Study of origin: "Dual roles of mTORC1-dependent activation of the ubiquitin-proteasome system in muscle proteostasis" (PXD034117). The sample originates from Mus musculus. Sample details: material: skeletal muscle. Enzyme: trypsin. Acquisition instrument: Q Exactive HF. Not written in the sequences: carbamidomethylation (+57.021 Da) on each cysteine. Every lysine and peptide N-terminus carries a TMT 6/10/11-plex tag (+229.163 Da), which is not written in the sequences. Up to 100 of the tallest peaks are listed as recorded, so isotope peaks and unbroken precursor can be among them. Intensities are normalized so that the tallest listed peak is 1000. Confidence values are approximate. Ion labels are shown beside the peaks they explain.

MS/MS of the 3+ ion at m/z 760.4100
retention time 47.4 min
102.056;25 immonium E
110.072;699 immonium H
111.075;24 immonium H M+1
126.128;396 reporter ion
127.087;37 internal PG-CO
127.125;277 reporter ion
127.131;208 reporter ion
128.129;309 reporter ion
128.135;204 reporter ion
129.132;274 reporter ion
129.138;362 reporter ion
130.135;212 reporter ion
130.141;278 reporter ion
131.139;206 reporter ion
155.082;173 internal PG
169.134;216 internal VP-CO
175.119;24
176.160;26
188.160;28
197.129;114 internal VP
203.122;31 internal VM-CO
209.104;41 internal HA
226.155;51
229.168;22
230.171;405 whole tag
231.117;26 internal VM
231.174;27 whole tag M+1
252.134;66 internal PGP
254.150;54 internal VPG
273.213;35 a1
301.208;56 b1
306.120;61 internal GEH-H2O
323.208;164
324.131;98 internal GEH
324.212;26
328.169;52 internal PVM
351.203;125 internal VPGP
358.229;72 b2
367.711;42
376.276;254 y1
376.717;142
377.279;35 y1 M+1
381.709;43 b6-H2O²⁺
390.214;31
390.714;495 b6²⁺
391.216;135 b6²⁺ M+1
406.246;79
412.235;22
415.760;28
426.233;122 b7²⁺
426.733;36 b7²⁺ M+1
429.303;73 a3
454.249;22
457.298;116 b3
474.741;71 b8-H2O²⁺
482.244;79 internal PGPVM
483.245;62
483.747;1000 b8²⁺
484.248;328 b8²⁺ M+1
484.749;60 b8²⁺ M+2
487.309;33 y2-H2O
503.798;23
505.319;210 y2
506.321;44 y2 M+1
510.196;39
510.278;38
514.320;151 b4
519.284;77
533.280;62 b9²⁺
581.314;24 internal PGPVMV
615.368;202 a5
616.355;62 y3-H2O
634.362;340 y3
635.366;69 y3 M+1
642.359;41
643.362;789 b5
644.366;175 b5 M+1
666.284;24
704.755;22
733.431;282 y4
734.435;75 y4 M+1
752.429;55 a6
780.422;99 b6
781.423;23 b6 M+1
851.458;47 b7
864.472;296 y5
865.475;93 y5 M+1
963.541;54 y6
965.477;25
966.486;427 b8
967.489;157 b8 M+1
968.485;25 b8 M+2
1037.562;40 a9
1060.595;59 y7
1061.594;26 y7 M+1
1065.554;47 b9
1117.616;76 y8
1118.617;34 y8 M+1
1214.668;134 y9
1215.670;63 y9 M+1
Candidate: AGVGEHADVPGPVMVEEK
Reliability: very strong, 99%
Formula: C94[13C]8H165N23[15N]2O31S | Calculated monoisotopic mass: 2278.2033 Da | Share of listed intensity explained: 92%